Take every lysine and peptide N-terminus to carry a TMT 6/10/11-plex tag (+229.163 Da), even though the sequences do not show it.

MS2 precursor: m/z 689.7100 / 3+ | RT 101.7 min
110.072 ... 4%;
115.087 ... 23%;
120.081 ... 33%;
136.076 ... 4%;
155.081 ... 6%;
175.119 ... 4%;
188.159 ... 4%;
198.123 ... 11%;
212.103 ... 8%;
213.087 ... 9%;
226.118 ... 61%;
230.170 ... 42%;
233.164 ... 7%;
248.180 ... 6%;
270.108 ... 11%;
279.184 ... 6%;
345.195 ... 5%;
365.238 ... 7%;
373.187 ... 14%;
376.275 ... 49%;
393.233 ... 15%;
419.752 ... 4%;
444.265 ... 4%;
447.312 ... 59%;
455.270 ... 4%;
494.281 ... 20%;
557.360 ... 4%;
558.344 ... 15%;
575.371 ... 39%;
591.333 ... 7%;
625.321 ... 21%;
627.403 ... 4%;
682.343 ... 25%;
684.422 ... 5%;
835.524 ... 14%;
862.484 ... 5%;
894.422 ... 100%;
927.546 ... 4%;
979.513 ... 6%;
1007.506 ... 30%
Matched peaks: 376.28 is y1; 447.31 is y2; 575.37 is y3; 835.52 is y5; 393.23 is b1; 494.28 is b2; 625.32 is b3; 682.34 is b4; 894.42 is b6; 1007.51 is b7; 557.36 is y3-18; 558.34 is y3-17; 365.24 is a1; 979.51 is a7; 155.08 is internal GP; 198.12 is internal PQ-28; 213.09 is internal PD; 226.12 is internal PQ; 270.11 is internal GPD; 373.19 is internal PQF; 120.08 is F immonium; 136.08 is Y immonium; 230.17 is cleaved tag
What it could be: {"YTMGPDLPQFLQAK": "99%"}
Calculated monoisotopic mass: 2066.1276 Da | Precursor mass error: -9.4 ppm | Share of listed intensity explained: 85% | Backbone bonds with an ion: 10 of 13 | From protein: Nebulin (NEB, F6U1P4) | Protein positions: 1268-1281 | Protein's organism: Equus caballus | Residues whose order the peaks leave open: P5-D6, P8-Q9, F10-L11

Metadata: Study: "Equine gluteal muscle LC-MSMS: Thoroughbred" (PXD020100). The origin of the sample is Equus caballus. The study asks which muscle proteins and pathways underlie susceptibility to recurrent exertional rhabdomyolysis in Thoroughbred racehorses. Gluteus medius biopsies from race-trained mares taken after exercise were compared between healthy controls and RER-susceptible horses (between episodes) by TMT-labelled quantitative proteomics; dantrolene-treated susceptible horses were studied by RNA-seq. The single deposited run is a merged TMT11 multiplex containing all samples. Conditions of this sample: strain: Thoroughbred; material: gluteus medius muscle; mixed groups: 5 RER-susceptible and 5 control horses in one TMT11 multiplex. Proteins were subjected to digestion with trypsin. These spectra were measured on Q Exactive HF.